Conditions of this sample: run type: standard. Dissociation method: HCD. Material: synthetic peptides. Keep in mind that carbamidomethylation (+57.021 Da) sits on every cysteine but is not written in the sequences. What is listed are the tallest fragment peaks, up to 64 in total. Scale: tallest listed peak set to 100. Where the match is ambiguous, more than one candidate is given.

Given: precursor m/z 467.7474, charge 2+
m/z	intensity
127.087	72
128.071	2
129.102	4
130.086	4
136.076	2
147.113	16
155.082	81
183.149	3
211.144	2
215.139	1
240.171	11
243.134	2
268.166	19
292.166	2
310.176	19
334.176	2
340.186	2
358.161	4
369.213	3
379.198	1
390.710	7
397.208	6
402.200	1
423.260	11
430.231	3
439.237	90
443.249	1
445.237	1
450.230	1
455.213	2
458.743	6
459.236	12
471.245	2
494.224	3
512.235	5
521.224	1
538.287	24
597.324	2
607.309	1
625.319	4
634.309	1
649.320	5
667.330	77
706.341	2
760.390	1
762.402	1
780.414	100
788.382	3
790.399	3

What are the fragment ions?
127.087 = a(2) | 129.102 = y(1)-18 | 130.086 = y(1)-17 | 136.076 = immonium Y | 147.113 = y(1) | 155.082 = b(2) | 183.149 = int(PL-28) | 211.144 = int(PL) | 215.139 = int(LE-28) | 240.171 = a(3) | 243.134 = int(LE) | 268.166 = b(3) | 292.166 = y(2)-18 | 310.176 = y(2) | 340.186 = int(PLE) | 358.161 = int(LED) | 369.213 = a(4) | 379.198 = b(4)-18 | 390.710 = y(6)(2+) | 397.208 = b(4) | 423.260 = y(3) | 430.231 = y(7)-18(2+) | 439.237 = y(7)(2+) | 455.213 = int(PLED) | 458.743 = precursor-18(2+) | 459.236 = precursor-17(2+) | 471.245 = int(LEDI) | 494.224 = b(5)-18 | 512.235 = b(5) | 521.224 = int(EDIY) | 538.287 = y(4) | 597.324 = a(6) | 607.309 = b(6)-18 | 625.319 = b(6) | 649.320 = y(5)-18 | 667.330 = y(5) | 760.390 = a(7) | 762.402 = y(6)-18 | 780.414 = y(6) | 788.382 = b(7)

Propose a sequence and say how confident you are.
GPLEDIYK
P(correct): 0.99

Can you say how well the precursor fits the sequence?
Expected m/z 467.7477; deviation -0.5 ppm.

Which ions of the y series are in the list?
y1, y2, y3, y4, y5, y6 and y7.

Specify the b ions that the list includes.
b2, b3, b4, b5, b6 and b7.